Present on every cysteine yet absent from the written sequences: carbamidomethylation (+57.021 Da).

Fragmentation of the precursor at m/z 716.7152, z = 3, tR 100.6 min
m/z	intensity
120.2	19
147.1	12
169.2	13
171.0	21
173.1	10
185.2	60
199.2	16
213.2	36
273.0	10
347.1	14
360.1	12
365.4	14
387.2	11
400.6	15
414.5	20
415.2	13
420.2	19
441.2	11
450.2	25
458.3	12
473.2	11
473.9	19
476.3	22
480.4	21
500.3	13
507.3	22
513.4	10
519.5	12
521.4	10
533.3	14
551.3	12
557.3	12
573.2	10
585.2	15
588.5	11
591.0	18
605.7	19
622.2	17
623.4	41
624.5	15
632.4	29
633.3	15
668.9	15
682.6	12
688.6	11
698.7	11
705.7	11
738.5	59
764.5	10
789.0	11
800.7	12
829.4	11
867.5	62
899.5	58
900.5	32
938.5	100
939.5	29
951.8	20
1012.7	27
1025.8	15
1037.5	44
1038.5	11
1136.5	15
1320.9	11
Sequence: IVFSGQPVALVVAEDFETAR
Estimated confidence: very high
Also possible: n/a
Calculated monoisotopic mass: 2147.1263 Da; Mass error: -1.2 ppm; Matched intensity: 54%; Backbone bonds with an ion: 11 of 19; Neutral mass: 2147.124 Da
Explained peaks: immonium F 120.2 | a2 185.2 | b2 213.2 | y3 347.1 | y4-H2O 458.3 | y4 476.3 | y9(2+) 519.5 | y5 623.4 | y5 M+1 624.5 | b6 632.4 | b6 M+1 633.3 | y6 738.5 | y7 867.5 | b9 899.5 | b9 M+1 900.5 | y8 938.5 | y8 M+1 939.5 | b10 1012.7 | y9 1037.5 | y9 M+1 1038.5 | y10 1136.5

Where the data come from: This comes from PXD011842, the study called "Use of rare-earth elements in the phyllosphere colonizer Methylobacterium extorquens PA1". Source organism: Methylorubrum extorquens PA1. Peptides were produced with trypsin as the protease. The measurements used Orbitrap Fusion as the mass spectrometer and HCD for fragmentation. Low-resolution MS/MS; allow 0.5 m/z on fragment masses.